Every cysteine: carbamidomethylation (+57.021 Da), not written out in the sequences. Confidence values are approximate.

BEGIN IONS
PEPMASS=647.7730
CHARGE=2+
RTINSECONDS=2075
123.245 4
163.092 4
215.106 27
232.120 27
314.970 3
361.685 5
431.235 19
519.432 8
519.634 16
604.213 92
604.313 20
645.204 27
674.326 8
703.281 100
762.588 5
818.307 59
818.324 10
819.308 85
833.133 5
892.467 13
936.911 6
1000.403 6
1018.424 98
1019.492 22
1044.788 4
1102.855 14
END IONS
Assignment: EFSIDVGY(ph)ER
Conf.: high, 90%
Not ruled out: -
Calculated mass: 1293.5278 Da
Mass error: +2.8 ppm
Matched intensity: 52%
From protein: Actin-related protein 3 (ACTR3, P61158)
Protein positions: 266-275
Taxon: Homo sapiens
Assigned peaks: 604.21 = y4+ | 703.28 = y5+ | 818.31 = y6+ | 1000.40 = y8-H2O+ | 1018.42 = y8+

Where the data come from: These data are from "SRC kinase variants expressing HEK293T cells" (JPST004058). The origin of the sample is Homo sapiens. Experimental condition: strain: HEK293T; material: cell lysate; extract: TiO2 phosphopeptide enrichment. Proteins were proteolysed with trypsin.